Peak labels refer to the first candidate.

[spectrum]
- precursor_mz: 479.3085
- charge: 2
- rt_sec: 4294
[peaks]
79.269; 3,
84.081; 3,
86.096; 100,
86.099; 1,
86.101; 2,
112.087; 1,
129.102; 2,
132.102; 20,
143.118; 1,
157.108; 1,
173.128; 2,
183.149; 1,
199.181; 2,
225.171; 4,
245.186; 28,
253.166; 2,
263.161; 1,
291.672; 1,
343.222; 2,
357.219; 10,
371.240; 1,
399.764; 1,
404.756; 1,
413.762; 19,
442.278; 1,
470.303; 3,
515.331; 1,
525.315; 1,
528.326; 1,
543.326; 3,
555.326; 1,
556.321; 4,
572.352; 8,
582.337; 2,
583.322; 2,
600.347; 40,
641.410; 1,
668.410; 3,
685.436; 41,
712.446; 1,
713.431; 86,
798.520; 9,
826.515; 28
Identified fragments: 132.102 (y1) | 245.186 (y2) | 371.240 (b3) | 442.278 (b4) | 543.326 (b5) | 600.347 (b6) | 713.431 (b7) | 357.219 (b7++) | 826.515 (b8) | 413.762 (b8++) | 253.166 (b2-NH3) | 525.315 (b5-H2O) | 263.161 (b5-H2O++) | 582.337 (b6-H2O) | 583.322 (b6-NH3) | 291.672 (b6-H2O++) | 404.756 (b8-H2O++) | 515.331 (a5) | 572.352 (a6) | 685.436 (a7) | 798.520 (a8) | 470.303 (precursor-H2O++) | 86.096 (imm L/I) | 112.087 (imm R-NH3)
Interpretation: RLTATGILL
Assignment confidence: confident
Modified residues: none
Mass error: +0.6 ppm
Share of listed intensity explained: 92%
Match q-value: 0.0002
Protein match: Tribbles homolog 3 (TRIB3, Q96RU7)
Protein positions: 303-311
Protein's organism: Homo sapiens
Observed mass: 956.602 Da

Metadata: The material is from Homo sapiens. Conditions of this sample: run type: fraction series; strain: SK-N-MC expressing HLA-A*02:01; material: cells; health: Ewing sarcoma; treatment: interferon gamma; dose: 100 IU/mL; time: 24 h; extract: HLA class I peptides (bb7.2 immunoprecipitation); fraction: 6. The workflow contained no protease digestion step. The peptide ions were fragmented by HCD; the mass spectrometer was Orbitrap Fusion.